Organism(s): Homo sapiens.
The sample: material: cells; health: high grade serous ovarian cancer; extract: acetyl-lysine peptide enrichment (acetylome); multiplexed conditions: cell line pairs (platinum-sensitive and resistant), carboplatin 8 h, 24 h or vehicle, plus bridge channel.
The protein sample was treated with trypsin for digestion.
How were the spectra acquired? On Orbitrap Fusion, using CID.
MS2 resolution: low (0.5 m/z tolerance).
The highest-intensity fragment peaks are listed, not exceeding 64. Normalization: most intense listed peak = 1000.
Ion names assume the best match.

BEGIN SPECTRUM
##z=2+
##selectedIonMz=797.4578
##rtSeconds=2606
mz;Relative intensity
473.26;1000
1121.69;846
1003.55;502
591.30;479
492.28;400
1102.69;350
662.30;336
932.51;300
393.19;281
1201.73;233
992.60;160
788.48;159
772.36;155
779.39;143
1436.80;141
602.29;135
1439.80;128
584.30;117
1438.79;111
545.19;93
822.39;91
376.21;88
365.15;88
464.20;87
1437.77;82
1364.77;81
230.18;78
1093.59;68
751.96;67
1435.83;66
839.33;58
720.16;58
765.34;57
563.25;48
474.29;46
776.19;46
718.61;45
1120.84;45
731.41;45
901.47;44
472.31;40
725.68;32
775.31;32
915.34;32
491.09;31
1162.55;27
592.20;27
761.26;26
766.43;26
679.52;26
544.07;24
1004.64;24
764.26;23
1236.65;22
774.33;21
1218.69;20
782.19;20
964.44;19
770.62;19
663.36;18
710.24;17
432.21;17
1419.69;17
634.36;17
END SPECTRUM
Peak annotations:
376.21	y1
473.26	y2
602.29	y3
772.36	y4
932.51	y5
1003.55	y6
1102.69	y7
1201.73	y8
393.19	b1
492.28	b2
591.30	b3
662.30	b4
822.39	b5
992.60	b6
1121.69	b7
1218.69	b8
584.30	y3-H2O
365.15	a1
464.20	a2
563.25	a3
1093.59	a7
788.48	prec-H2O^2
592.20	b3 13C
663.36	b4 13C
1004.64	y6 13C
Likeliest peptide: [TMT6plex]-YVVAC[Carbamidomethyl]K[Acetyl]EPK[TMT6plex] 0.99
Elemental formula: C67[13C]8H122N14[15N]2O19S | Calculated mass: 1592.9002 Da | Precursor error: +0.5 ppm | Explained intensity: 76% | From protein: SAGA-associated factor 29 (SGF29, Q96ES7) | Organism: Homo sapiens | Neutral mass: 1592.901 Da